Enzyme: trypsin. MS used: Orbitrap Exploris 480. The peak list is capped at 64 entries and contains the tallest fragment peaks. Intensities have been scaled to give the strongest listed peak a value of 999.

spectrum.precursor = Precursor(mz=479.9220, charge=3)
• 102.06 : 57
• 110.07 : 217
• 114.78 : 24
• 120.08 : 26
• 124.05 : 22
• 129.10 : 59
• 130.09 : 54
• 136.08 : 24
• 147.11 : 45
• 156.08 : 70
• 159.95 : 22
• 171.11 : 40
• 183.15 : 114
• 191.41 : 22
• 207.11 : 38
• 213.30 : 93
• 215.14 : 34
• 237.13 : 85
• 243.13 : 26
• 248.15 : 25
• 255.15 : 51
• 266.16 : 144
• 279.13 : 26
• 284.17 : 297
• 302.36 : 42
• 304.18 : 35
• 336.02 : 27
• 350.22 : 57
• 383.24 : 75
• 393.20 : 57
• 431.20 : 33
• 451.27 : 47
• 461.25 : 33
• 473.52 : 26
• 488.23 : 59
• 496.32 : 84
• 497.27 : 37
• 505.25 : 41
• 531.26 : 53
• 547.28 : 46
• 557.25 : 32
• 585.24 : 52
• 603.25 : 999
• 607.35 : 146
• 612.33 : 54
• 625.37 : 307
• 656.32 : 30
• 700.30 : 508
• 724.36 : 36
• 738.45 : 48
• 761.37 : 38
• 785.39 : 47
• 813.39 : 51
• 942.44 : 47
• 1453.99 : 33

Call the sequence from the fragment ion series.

The precursor ion (m/z 479.9220, charge 3+) has a neutral mass of 1436.744 Da.

Starting from water plus a proton (19.018), the y series reads from the C-terminus:
y1 147.11: +128.09 = K
y2 284.17: +137.06 = H
y3 383.24: +99.07 = V
y4 496.32: +113.08 = L/I
y5 625.37: +129.05 = E
y6 738.45: +113.08 = L/I
What is left from the last y ion to MH+: 699.30 = unidentified residues

From the N-terminus, the b series, with one proton (1.007) as its origin:
b ion 431.20: +430.19 = unidentified residues
b ion 488.23: +57.03 = G
b ion 603.25: +115.02 = D
b ion 700.30: +97.05 = P
b ion 813.39: +113.09 = L/I
b ion 942.44: +129.05 = E

Partial sequence: [430.19 Da]GDPLELVHK. Each L may be isoleucine.

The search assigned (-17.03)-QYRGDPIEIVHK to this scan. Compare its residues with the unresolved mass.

(-17.03)-QYR weighs 430.196, for the gap of 430.19.
Total: 1436.741 Da calculated, 1436.744 Da from the precursor.

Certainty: 99%
What each peak is:
mz,ion
102.06,immonium E
110.07,immonium H
129.10,y1-H2O+
130.09,y1-NH3+
136.08,immonium Y
147.11,y1+
215.14,int IE-CO
237.13,int VH
243.13,int IE
266.16,y2-H2O+
284.17,y2+
304.18,y5-H2O++
350.22,int IVH
383.24,y3+
431.20,b3+
488.23,b4+
496.32,y4+
585.24,b5-H2O+
603.25,b5+
607.35,y5-H2O+
625.37,y5+
700.30,b6+
738.45,y6+
813.39,b7+
942.44,b8+